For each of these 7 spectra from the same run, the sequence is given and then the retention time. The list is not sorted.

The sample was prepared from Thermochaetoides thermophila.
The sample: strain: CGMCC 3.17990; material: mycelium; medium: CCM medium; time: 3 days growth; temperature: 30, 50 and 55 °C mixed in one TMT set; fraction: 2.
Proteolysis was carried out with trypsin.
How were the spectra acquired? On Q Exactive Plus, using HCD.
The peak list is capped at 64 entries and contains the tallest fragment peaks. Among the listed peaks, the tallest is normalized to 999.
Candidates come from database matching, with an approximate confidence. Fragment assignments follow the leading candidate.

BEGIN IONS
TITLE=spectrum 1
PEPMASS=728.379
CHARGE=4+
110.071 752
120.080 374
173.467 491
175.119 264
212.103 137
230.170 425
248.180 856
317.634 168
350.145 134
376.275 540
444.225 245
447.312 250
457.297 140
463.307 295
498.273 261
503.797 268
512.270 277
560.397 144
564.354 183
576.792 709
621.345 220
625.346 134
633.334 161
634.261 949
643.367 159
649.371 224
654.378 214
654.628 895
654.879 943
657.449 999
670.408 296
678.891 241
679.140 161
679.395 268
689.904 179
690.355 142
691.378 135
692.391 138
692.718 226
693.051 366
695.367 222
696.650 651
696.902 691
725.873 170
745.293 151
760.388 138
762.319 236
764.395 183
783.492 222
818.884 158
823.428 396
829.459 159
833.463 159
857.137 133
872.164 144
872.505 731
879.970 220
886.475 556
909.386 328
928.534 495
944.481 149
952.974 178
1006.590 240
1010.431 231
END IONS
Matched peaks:
imm(H)	110.071
whole tag	230.170
internal PDH	350.145
y1	376.275
y2	447.312
b3	457.297
y7^2+	503.797
b7^2+	512.270
y3	560.397
b8^2+	576.792
b9^2+	633.334
y4	657.449
b11^2+	690.355
y11^2+	695.367
b12^2+	725.873
y15^2+	823.428
b5	829.459
y16^2+	879.970
b6	886.475
y17^2+	944.481
b17^2+	952.974
y7	1006.590
Match: (tmt)-VGAWWGHEIGGAAGPNDPDHPIAK(tmt)
Conf.: high, 99%
tR = 24.0 min

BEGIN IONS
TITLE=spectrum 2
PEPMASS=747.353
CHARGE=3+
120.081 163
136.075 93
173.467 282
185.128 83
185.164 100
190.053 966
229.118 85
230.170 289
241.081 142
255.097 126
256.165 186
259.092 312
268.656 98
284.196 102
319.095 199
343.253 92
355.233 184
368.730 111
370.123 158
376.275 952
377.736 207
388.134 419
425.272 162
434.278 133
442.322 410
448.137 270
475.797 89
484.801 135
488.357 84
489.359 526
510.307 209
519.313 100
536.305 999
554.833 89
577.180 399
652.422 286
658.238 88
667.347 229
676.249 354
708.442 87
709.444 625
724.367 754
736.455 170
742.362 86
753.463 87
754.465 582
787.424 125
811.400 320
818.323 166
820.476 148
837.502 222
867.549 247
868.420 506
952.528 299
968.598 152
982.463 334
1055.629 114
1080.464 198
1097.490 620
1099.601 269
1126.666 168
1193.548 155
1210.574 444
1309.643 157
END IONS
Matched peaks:
internal AL	185.128
b1	190.053
internal EV	229.118
whole tag	230.170
internal EE-18	241.081
b2-64	255.097
internal AAL	256.165
internal EE	259.092
y2^2+	268.656
internal ALV	284.196
b2	319.095
internal VAAL	355.233
internal EEE-18	370.123
y1	376.275
internal EEE	388.134
b3	448.137
y2	536.305
b4	577.180
b5-18	658.238
y3	667.347
b5	676.249
y4	724.367
y5	811.400
b7	818.323
y6	868.420
y7	982.463
y8-17	1080.464
y8	1097.490
y9-17	1193.548
y9	1210.574
y10	1309.643
Match: (ac)-M(ox)EEEVAALVIDNGSGMC(cam)K(tmt)
Conf.: high, 99%
tR = 32.9 min

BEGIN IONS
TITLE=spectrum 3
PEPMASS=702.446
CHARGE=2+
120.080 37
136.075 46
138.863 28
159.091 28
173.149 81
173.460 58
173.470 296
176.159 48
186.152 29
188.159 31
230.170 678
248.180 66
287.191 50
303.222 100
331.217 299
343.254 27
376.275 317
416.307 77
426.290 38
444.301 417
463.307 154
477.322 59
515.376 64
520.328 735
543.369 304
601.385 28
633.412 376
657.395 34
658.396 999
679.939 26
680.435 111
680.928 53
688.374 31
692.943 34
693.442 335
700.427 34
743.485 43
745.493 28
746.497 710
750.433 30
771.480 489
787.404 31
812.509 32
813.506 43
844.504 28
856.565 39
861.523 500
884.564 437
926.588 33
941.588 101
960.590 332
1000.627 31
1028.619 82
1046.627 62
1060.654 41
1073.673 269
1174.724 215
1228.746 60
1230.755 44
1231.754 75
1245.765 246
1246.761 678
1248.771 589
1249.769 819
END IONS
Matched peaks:
whole tag	230.170
a1	303.222
b1	331.217
y1	376.275
a2	416.307
b2-18	426.290
b2	444.301
y2	463.307
a3	515.376
y3	520.328
b3	543.369
y4	633.412
b4	658.396
prec-18^2+	693.442
a5	743.485
y5	746.497
b5	771.480
y6-17	844.504
a6	856.565
y6	861.523
b6	884.564
b7	941.588
y7	960.590
a8	1000.627
b8	1028.619
y8	1073.673
Match: (tmt)-TLVDLIGSK(tmt)
Conf.: high, 99%
tR = 29.9 min

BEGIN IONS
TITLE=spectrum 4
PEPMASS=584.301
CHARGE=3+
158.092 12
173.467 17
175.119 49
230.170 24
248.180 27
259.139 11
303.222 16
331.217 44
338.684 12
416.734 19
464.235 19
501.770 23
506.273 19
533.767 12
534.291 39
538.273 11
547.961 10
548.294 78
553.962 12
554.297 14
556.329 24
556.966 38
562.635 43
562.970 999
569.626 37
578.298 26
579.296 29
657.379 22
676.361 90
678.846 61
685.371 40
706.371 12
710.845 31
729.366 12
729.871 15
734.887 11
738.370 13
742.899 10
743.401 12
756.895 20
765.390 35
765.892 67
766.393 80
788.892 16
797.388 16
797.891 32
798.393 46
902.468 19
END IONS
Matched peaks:
y1-17	158.092
y1	175.119
whole tag	230.170
y2-17	259.139
a1	303.222
b1	331.217
y6^2+	338.684
y7^2+	416.734
y9-64^2+	501.770
y9^2+	533.767
b7^2+	538.273
b3	556.329
prec-64^3+	562.970
prec-18^3+	578.298
a4	657.379
y6	676.361
b10-18^2+	678.846
b4	685.371
y12^2+	710.845
b11-18^2+	729.366
b11-18^2+ iso1	729.871
b11^2+	738.370
b12^2+	788.892
y8-17	902.468
Match: (tmt)-TPQEM(ox)SRPTTTTR
Conf.: high, 99%
tR = 6.2 min

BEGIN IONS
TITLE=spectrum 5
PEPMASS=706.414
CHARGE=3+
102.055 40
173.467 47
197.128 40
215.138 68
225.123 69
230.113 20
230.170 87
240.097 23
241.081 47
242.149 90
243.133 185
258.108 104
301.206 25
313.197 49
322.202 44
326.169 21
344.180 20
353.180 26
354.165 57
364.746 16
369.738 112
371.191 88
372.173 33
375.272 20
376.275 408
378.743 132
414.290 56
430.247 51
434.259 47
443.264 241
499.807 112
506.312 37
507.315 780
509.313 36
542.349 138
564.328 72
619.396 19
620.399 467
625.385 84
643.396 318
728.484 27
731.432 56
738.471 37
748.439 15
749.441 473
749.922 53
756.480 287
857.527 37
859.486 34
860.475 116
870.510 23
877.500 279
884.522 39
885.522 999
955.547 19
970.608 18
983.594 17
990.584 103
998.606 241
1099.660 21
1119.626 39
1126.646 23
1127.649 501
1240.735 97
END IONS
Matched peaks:
imm(E)	102.055
internal TL-18	197.128
internal TL	215.138
internal LE-18	225.123
internal QT	230.113
whole tag	230.170
internal QE-18	240.097
internal IQ	242.149
internal LE	243.133
internal QE	258.108
b1	301.206
internal TLE-18	326.169
internal TLE	344.180
internal ELQ-18	353.180
internal ELE-18	354.165
internal ELQ	371.191
internal ELE	372.173
y1	376.275
b2	414.290
y5-18^2+	430.247
y2	507.315
b3	542.349
y3	620.399
b4-18	625.385
b4	643.396
a5	728.484
y4-18	731.432
b5-18	738.471
y4	749.441
b5	756.480
a6	857.527
y5-18	859.486
y5-17	860.475
y5	877.500
b6	885.522
a7	970.608
y6	990.584
b7	998.606
a8	1099.660
y7	1119.626
b8	1127.649
b9	1240.735
Match: (tmt)-AIQTLELELQEIMK(tmt)
Conf.: high, 99%
tR = 37.4 min

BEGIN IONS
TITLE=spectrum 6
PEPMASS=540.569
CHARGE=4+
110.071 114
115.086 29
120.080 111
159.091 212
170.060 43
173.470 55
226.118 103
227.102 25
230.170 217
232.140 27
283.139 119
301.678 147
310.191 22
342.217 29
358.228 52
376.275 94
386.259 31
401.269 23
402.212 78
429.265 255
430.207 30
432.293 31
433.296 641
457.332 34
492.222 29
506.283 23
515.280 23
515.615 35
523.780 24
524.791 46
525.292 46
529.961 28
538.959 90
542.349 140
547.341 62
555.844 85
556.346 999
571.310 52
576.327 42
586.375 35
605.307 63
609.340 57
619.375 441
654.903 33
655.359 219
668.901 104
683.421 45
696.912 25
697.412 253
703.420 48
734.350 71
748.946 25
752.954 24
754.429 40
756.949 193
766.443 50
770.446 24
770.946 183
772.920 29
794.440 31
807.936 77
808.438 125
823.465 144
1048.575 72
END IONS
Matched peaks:
imm(F)	120.080
imm(W)	159.091
internal PQ	226.118
internal PE	227.102
whole tag	230.170
internal PQG	283.139
y3-17^2+	301.678
y3^2+	310.191
b2	358.228
y1	376.275
a3	401.269
b3	429.265
internal PQGF	430.207
y2	433.296
internal VK(tmt)	457.332
y7^2+	524.791
y7^2+ iso1	525.292
b7-18^2+	547.341
b7^2+	556.346
internal EVK(tmt)	586.375
y3	619.375
b5	655.359
b9^2+	668.901
b10^2+	697.412
y8^2+	703.420
y9^2+	752.954
b6	754.429
y4	766.443
b11^2+	770.946
y5	823.465
y7	1048.575
Match: (tmt)-GAAPEVK(tmt)PQGFWGK(tmt)
Conf.: high, 99%
tR = 22.1 min

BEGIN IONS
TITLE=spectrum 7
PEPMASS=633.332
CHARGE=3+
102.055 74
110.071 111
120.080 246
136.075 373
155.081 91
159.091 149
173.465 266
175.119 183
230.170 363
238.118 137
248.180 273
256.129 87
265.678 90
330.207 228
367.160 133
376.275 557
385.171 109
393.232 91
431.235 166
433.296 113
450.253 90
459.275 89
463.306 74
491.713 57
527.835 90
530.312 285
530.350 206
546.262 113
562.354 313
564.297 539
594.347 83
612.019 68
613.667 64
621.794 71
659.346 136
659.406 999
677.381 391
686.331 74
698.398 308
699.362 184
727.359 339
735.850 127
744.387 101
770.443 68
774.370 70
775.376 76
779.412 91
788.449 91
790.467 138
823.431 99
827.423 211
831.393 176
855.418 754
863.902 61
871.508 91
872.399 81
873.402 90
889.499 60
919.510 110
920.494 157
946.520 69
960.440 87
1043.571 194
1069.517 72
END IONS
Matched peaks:
imm(E)	102.055
imm(Y)	136.075
internal PG	155.081
imm(W)	159.091
whole tag	230.170
internal PGT-18	238.118
internal PGT	256.129
y3^2+	330.207
y1	376.275
internal PGTE	385.171
b1	393.232
b2	450.253
y2	562.354
b3	564.297
y3	659.406
a4	699.362
b4	727.359
y4-18	770.443
y4	788.449
a5	827.423
b5	855.418
y5	889.499
y6	946.520
y7	1043.571
Match: (tmt)-YGNYQPGTEPWK(tmt)
Conf.: high, 99%
tR = 22.5 min